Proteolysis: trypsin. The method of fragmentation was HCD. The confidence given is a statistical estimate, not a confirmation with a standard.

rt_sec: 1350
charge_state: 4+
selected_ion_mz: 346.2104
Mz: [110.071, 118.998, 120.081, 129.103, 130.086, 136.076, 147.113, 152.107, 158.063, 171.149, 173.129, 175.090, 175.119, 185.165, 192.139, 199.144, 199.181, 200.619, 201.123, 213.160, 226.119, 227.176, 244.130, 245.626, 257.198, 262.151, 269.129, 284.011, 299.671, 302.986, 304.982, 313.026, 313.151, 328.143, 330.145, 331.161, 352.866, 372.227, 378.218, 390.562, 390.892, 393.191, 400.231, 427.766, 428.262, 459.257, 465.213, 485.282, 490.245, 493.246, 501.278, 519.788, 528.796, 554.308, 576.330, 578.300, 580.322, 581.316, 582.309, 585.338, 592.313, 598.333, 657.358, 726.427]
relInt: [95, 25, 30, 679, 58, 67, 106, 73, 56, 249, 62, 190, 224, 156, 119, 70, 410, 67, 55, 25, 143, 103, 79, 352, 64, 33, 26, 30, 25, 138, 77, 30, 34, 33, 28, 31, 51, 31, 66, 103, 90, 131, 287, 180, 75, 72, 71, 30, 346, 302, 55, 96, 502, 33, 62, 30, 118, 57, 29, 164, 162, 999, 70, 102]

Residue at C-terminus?
Arginine (R)

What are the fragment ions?
y(1) +R = 175.119; y(3) +PQ = 400.231; y(3)^2+ = 200.619; y(4) +T = 501.278; y(5) +P = 598.333; y(5)^2+ = 299.671; y(6) +K = 726.427; y(7)^2+ +K = 427.766; y(8)^2+ +D = 485.282; y(9)^2+ +S = 528.796; y(9)^3+ = 352.866; y(10)^2+ +L = 585.338; y(10)^3+ = 390.562; y(11)^3+ +L = 428.262; b(2) +VL = 213.160; y(5)-18 = 580.322; y(9)-18^2+ = 519.788; y(10)-18^2+ = 576.330; a(2) = 185.165; int LS-28 = 173.129; int LL-28 = 199.181; int LS = 201.123; int PQ = 226.119; int LL = 227.176; int DK = 244.130; int KK = 257.198; int SDK-18 = 313.151; int SDK = 331.161; int DKK = 372.227; int SDKK = 459.257

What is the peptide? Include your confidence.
{"VLLSDKKPTPQR": "99%"}

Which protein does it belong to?
BTB/POZ domain-containing protein KCTD18 (KCTD18, Q6PI47), residues 364 to 375.

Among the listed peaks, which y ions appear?
y1, y3, y4, y5, y6, y7, y8, y9, y10 and y11.

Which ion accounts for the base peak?
The peak at m/z 598.333 is the ion y(5), which here means the last 5 residues (PTPQR), charge 1+.